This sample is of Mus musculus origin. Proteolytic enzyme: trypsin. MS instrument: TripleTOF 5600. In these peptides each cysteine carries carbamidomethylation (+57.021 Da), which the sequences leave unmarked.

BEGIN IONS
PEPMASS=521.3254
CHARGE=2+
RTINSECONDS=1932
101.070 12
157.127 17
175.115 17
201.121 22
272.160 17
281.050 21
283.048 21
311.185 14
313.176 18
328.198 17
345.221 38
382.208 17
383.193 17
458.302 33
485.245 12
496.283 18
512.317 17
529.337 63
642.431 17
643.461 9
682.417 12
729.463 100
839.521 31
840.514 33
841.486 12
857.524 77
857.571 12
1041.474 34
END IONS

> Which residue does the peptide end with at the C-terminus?
The residue is arginine (R).

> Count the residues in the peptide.
It contains 10 residues.

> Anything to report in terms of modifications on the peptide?
Nope.

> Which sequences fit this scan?
  ALQSLALGLR	almost certain

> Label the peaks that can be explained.
  101.070 Imm-Q
  201.121 internal-SL
  272.160 internal-SLA
  328.198 y3-NH3
  345.221 y3
  382.208 b4-H2O
  383.193 b4-NH3
  458.302 y4
  496.283 b5-NH3
  512.317 parent-H2O²⁺
  529.337 y5
  642.431 y6
  729.463 y7
  839.521 y8-H2O
  857.524 y8

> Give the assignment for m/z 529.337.
Identity of m/z 529.337: y5 - the last 5 residues (ALGLR), charge 1+.

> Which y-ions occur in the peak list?
y3, y4, y5, y6, y7 and y8.